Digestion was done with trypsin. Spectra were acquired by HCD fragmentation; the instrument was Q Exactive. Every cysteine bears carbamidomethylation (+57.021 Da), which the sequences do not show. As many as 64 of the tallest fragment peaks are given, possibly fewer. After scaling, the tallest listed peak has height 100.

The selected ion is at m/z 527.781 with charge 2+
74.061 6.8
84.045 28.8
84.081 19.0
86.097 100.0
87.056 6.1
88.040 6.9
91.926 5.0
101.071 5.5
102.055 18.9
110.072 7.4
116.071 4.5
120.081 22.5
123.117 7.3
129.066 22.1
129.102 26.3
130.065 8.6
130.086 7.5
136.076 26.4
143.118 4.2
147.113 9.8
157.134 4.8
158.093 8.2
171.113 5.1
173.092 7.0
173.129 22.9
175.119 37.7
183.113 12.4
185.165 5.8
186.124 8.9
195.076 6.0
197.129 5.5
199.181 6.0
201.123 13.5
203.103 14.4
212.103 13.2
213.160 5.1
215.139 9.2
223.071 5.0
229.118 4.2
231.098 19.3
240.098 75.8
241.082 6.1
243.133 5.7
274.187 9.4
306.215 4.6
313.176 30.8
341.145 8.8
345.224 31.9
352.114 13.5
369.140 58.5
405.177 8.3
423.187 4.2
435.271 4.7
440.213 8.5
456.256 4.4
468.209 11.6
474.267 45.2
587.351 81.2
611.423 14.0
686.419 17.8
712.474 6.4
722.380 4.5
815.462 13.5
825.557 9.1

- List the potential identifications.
  [Gln->pyro-Glu]-QQEVLEAVR
Match confidence: 99%

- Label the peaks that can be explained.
  84.045 a1, 86.097 imm L/I, 101.071 imm Q, 102.055 imm E, 143.118 int(AV-CO), 158.093 y1-NH3, 171.113 int(AV), 175.119 y1, 185.165 int(VL-CO), 201.123 int(EV-CO), 212.103 a2, 213.160 int(VL), 215.139 int(LE-CO), 223.071 b2-NH3, 229.118 int(EV), 240.098 b2, 243.133 int(LE), 274.187 y2, 341.145 a3, 345.224 y3, 352.114 b3-NH3, 369.140 b3, 440.213 a4, 456.256 y4-H2O, 468.209 b4, 474.267 y4, 587.351 y5, 686.419 y6, 815.462 y7

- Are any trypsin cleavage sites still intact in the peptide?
  None.

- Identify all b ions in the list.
  b2, b3 and b4.

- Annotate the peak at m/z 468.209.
  It is b4 at m/z 468.209: the first 4 residues (QQEV), charge 1+.